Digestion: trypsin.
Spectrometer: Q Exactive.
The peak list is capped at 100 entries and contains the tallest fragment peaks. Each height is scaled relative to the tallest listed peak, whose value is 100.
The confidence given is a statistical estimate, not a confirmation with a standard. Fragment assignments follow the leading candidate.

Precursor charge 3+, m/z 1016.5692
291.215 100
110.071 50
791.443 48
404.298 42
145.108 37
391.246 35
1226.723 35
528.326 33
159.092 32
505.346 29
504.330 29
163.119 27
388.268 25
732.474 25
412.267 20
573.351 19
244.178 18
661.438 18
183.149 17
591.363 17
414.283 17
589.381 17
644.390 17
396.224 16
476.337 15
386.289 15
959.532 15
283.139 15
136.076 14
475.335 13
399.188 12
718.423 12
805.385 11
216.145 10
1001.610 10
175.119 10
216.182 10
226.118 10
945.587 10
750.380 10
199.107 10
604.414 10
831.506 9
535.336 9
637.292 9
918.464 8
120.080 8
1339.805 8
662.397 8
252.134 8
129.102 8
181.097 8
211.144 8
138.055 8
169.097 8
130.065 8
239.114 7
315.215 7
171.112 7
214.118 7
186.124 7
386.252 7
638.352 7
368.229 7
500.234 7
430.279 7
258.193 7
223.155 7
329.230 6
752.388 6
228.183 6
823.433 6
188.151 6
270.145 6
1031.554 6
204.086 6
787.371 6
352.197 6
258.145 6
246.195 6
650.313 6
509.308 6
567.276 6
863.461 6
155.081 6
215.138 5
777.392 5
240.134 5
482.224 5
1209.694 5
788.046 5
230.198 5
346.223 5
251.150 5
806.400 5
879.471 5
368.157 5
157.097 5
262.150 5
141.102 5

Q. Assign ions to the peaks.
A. 291.215 y1 +K(+144.10); 404.298 y2 +I; 475.335 y3 +A; 589.381 y4 +N; 718.423 y5 +E; 831.506 y6 +L; 1001.610 y8 +GI; 1226.723 y10 +PQ; 1339.805 y11 +I; 244.178 b1 +(+144.10)-V; 391.246 b2 +F; 504.330 b3 +I; 591.363 b4 +S; 662.397 b5 +A; 791.443 b6 +E; 959.532 b8 +PA; 386.289 y2-H2O; 1209.694 y10-NH3; 573.351 b4-H2O; 644.390 b5-H2O; 216.182 a1; 476.337 a3; 141.102 internal-PA-CO; 169.097 internal-PA; 171.112 internal-GI; 181.097 internal-PT-H2O; 183.149 internal-IP-CO; 199.107 internal-PT; 211.144 internal-IP; 223.155 internal-HI-CO; 226.118 internal-PQ; 239.114 internal-TH; 251.150 internal-HI; 252.134 internal-APT-H2O; 270.145 internal-APT; 283.139 internal-PQG; 352.197 internal-THI; 368.157 internal-ETH; 396.224 internal-IPQG; 399.188 internal-PTAE; 500.234 internal-PTAET; 509.308 internal-PQGIL; 567.276 internal-PAPTAE; 637.292 internal-PTAETH; 638.352 internal-PQGILE; 110.071 imm H; 120.080 imm F; 145.108 cleaved tag

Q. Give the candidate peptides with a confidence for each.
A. (+144.10)-VFISAEPAPTAETHIIPQGILENAIK(+144.10), probability 0.99

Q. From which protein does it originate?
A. Dynein axonemal heavy chain 17 (Dnah17, Q69Z23), residues 3955 to 3980.

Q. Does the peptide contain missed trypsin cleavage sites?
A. Zero.